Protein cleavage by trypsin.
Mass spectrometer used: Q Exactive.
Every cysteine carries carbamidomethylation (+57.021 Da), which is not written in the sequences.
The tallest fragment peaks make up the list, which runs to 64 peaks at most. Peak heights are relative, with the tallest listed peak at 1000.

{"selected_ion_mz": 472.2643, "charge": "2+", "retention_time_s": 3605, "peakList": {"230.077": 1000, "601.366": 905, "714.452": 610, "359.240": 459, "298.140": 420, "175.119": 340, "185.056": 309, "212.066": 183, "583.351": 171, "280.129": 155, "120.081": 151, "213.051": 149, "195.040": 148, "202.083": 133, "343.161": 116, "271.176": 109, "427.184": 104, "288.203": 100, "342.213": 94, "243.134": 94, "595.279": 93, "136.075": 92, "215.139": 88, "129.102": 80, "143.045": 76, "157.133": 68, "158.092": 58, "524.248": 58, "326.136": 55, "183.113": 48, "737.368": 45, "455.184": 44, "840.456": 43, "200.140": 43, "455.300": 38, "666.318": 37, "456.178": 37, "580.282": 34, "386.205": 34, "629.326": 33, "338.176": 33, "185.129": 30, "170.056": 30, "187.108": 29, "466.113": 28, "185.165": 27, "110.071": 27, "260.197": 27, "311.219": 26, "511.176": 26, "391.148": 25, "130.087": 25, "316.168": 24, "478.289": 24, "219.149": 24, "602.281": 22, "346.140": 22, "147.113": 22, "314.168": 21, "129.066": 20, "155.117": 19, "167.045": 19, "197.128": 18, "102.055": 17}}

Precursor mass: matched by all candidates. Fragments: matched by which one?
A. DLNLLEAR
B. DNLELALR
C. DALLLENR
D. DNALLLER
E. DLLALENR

Select B (DNLELALR). Matched b and y ions: 3 for A, 7 for B, 1 for C, 3 for D and 1 for E.

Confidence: very strong, 99%
Explained peaks: 102.055 imm(E) | 157.133 int(LA-CO) | 158.092 y1-NH3 | 175.119 y1 | 185.129 int(LA) | 202.083 a2 | 212.066 b2-H2O | 213.051 b2-NH3 | 215.139 int(LE-CO) | 230.077 b2 | 243.134 int(LE) | 271.176 y2-NH3 | 288.203 y2 | 314.168 int(ELA) | 326.136 b3-NH3 | 342.213 y3-NH3 | 343.161 b3 | 359.240 y3 | 455.300 y4-NH3 | 583.351 y5-H2O | 601.366 y5 | 714.452 y6